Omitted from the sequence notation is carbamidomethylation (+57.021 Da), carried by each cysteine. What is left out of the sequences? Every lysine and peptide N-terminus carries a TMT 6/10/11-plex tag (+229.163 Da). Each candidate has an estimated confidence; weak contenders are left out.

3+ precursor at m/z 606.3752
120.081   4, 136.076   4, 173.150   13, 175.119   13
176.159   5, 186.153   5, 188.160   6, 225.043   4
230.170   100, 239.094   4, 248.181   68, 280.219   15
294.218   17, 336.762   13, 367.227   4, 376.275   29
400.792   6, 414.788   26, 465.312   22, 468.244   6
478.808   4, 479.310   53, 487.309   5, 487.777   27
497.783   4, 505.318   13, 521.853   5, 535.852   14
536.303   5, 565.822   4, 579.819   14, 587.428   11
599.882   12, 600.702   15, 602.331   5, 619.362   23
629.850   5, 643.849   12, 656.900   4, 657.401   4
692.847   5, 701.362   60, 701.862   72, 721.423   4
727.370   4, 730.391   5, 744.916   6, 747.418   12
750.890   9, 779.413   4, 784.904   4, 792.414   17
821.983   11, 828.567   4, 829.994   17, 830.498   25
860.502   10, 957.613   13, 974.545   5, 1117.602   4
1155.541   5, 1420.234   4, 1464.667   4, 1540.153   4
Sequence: KIQELQNEK - very high
Theoretical neutral mass: 1816.1027 Da
Error: +0.6 ppm
Bonds covered: 8 of 8
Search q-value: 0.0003
Precursor neutral mass: 1816.104 Da
Ion assignments: cleaved tag = 230.170; b4^2 = 479.310; y1 = 376.275; b3^2 = 414.788; y3 = 619.362; b1^2 = 294.218; precursor-17^3 = 600.702; b5^2 = 535.852; y2 = 505.318; b4 = 957.613; b6^2 = 599.882; y4 = 747.418; b1 = 587.428; y5 = 860.502; y4-17 = 730.391; y2-18 = 487.309; y3-17 = 602.331; b8^2 = 721.423; b7^2 13C = 657.401; b7^2 = 656.900; b3 = 828.567; y7 = 1117.602

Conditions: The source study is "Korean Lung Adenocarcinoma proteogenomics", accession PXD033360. The specimen is from Homo sapiens. For digestion, trypsin was used. Instrument: Q Exactive (fragmentation by HCD).